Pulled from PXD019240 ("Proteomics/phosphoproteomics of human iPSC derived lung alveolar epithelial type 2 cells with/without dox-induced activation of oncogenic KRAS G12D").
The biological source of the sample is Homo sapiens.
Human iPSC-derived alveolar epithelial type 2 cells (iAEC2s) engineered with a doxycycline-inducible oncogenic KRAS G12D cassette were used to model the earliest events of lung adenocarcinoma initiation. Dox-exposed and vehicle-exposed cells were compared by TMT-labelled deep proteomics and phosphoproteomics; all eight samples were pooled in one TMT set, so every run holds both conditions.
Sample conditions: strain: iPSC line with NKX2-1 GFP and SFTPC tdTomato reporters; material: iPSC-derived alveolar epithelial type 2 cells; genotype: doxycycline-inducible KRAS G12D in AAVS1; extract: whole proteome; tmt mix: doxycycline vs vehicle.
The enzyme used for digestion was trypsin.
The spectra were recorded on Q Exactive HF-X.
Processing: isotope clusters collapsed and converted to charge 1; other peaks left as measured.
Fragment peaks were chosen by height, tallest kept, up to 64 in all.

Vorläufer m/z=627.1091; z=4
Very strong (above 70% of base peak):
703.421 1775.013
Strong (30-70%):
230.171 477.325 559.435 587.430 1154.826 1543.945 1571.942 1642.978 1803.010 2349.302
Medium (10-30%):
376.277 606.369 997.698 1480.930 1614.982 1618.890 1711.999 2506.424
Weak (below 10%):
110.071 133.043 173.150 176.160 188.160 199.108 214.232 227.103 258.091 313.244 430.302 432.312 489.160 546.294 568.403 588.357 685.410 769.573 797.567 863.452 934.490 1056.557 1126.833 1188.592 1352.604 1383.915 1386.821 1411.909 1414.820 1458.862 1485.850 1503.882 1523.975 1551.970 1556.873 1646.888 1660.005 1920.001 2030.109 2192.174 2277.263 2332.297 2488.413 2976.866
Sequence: (tmt)-K(tmt)PLK(tmt)PC(cam)C(cam)AC(cam)PETK(tmt)
Assignment confidence: 0.99
Mods: a TMT 6/10/11-plex tag on the N-terminus, a TMT 6/10/11-plex tag on K1, a TMT 6/10/11-plex tag on K4, carbamidomethylation on C6, carbamidomethylation on C7, carbamidomethylation on C9 and a TMT 6/10/11-plex tag on K13
Formula: C98[13C]16H193N23[15N]4O28S3
Calculated mass: 2504.4089 Da
Error: -0.6 ppm
Backbone bonds with an ion: 10 of 12
Organism: Homo sapiens
Labelled peaks: {"immonium C(cam)": 133.043, "internal-PE-CO": 199.108, "internal-PE": 227.103, "tag ion": 230.171, "internal-PC(cam)": 258.091, "y1": 376.277, "y2": 477.325, "internal-PC(cam)C(cam)A": 489.160, "a1": 559.435, "internal-PLK(tmt)": 568.403, "b1": 587.430, "y3-H2O": 588.357, "y3": 606.369, "y4-H2O": 685.410, "y4": 703.421, "a3": 769.573, "b3": 797.567, "y5": 863.452, "y6": 934.490, "a4": 1126.833, "b4": 1154.826, "a6": 1383.915, "b6": 1411.909, "a7": 1543.945, "b7": 1571.942, "a8": 1614.982, "b8": 1642.978, "a9": 1775.013, "b9": 1803.010}